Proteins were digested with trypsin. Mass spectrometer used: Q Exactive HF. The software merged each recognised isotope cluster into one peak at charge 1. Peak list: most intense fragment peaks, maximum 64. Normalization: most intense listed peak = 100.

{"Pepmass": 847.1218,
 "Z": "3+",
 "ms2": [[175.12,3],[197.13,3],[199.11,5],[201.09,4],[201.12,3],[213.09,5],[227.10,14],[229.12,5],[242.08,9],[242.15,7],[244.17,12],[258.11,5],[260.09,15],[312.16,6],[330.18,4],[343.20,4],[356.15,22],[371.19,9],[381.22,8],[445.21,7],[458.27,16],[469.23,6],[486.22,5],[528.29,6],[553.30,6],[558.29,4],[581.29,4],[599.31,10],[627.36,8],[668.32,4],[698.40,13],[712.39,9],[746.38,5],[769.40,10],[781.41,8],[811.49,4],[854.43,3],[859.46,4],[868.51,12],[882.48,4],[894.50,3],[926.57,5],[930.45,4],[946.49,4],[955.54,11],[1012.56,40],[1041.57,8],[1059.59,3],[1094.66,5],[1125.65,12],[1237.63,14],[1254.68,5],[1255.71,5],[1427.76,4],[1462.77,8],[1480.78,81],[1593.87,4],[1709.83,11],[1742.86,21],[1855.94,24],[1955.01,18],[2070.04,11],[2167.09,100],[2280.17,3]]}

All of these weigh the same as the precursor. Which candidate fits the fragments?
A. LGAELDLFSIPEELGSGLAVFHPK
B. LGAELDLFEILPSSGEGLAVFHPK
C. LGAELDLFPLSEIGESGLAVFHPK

The answer is LGAELDLFSIPEELGSGLAVFHPK, option A.

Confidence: 99%
Marked peaks: PE-CO internal = 199.11, AE internal = 201.09, SI internal = 201.12, PE internal = 227.10, LD internal = 229.12, b3 = 242.15, y2 = 244.17, GAE internal = 258.11, a4 = 343.20, PEE internal = 356.15, b4 = 371.19, y3 = 381.22, IPEE internal = 469.23, y4 = 528.29, b6-H2O = 581.29, b6 = 599.31, y5 = 627.36, y6 = 698.40, b7 = 712.39, y7 = 811.49, b8 = 859.46, y8 = 868.51, b9 = 946.49, y9 = 955.54, y10 = 1012.56, b10-H2O = 1041.57, y11 = 1125.65, y12 = 1254.68, y14-H2O = 1462.77, y14 = 1480.78, y15 = 1593.87